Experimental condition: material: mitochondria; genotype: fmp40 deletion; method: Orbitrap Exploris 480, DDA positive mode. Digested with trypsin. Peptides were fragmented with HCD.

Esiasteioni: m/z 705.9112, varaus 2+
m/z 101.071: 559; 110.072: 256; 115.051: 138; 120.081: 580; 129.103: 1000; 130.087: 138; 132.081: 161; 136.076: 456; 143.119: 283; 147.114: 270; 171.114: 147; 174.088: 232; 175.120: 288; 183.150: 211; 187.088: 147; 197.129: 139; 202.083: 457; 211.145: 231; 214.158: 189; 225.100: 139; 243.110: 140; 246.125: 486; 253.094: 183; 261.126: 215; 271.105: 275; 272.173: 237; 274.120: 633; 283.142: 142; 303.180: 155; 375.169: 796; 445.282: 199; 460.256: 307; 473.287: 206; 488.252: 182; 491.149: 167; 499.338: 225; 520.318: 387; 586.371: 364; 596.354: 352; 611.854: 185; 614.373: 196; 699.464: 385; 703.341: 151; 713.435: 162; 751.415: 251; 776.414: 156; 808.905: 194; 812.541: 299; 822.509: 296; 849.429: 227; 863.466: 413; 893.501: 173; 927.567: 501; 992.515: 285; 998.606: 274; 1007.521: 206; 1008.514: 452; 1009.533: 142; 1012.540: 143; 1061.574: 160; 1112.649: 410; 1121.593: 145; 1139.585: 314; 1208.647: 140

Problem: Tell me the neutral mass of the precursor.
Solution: Neutral mass: 1409.808 Da; formula: (m/z − 1.00728) × 2.

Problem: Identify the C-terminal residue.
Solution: Arginine, R.

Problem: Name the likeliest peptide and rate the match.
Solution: AVQNADLIIAVGAR (almost certain)

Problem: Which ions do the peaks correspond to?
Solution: Imm-Q 101.071 | a2 143.119 | b2 171.114 | y1 175.120 | y3 303.180 | y5 473.287 | y6 586.371 | y12-H2O(2+) 611.854 | y8 812.541 | y9 927.567 | y10 998.606 | y11 1112.649

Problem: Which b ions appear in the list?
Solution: b2.

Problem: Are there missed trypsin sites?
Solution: Zero.

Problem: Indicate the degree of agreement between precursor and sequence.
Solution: Taking 705.9068 as the calculated m/z, the error equals +6.2 ppm.